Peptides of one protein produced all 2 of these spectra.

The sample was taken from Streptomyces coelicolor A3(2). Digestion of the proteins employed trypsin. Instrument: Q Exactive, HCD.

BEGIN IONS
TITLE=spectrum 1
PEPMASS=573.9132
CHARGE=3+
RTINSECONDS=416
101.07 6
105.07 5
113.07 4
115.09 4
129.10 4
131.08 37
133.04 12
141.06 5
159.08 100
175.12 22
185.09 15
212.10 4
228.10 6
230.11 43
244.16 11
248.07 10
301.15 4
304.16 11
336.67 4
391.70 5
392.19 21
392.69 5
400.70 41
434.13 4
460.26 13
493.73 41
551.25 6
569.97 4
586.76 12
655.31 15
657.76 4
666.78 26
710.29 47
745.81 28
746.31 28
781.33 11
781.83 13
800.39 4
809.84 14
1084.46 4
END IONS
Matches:
  TGAASC[Carbamidomethyl]ADADQPDRER [near certain, 99%]
Ions assigned:
| m/z | ion |
|---|---|
| 159.08 | b_2 |
| 710.29 | y_12²⁺ |
| 230.11 | b_3 |
| 400.70 | y_6²⁺ |
| 493.73 | y_8²⁺ |
| 131.08 | a_2 |
| 745.81 | y_13²⁺ |
| 666.78 | y_11²⁺ |
| 175.12 | y_1 |
| 392.19 | y_6-NH3²⁺ |
| 655.31 | y_5-NH3 |
| 809.84 | y_15²⁺ |
| 781.83 | y_14²⁺+i |
| 460.26 | y_3 |
| 586.76 | y_10²⁺ |
| 133.04 | Imm-C(cam) |
| 781.33 | y_14²⁺ |
| 304.16 | y_2 |
| 248.07 | SC[Carbamidomethyl] internal |
| 551.25 | y_9²⁺ |
| 101.07 | Imm-Q |
| 391.70 | y_6-H2O²⁺ |
| 141.06 | b_2-H2O |
| 434.13 | SC[Carbamidomethyl]AD internal |
| 1084.46 | y_9-NH3 |
| 336.67 | y_5²⁺ |
| 800.39 | y_6 |
| 212.10 | b_3-H2O |
| 301.15 | b_4 |

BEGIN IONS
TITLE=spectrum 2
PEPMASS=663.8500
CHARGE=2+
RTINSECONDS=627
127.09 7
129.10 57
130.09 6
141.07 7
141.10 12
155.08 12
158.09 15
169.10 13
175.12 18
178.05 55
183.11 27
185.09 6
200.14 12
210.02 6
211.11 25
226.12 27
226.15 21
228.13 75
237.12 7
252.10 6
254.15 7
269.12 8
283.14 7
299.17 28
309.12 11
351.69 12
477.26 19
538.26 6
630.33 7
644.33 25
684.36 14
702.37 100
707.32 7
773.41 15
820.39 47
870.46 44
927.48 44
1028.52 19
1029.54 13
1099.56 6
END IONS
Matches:
  LNATGPAPQGTTAK [near certain, 99%]
Ions assigned:
| m/z | ion |
|---|---|
| 702.37 | y_7 |
| 228.13 | b_2 |
| 129.10 | y_1-H2O |
| 927.48 | y_10 |
| 870.46 | y_9 |
| 299.17 | b_3 |
| 226.12 | PQ internal |
| 211.11 | b_2-NH3 |
| 1028.52 | y_11 |
| 477.26 | y_5 |
| 773.41 | y_8 |
| 684.36 | y_7-H2O |
| 169.10 | PA internal |
| 141.10 | PA-CO internal |
| 351.69 | y_7²⁺ |
| 200.14 | a_2 |
| 155.08 | GP internal |
| 283.14 | PQG internal |
| 127.09 | GP-CO internal |
| 1099.56 | y_12 |
| 130.09 | y_1-NH3 |

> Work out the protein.
Secreted protein (SCO2321, Q9KXJ9).

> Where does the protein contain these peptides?
TGAASCADADQPDRER (240-255), LNATGPAPQGTTAK (355-368).

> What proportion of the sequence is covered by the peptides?
They account for 30 of the protein's 419 residues (7%).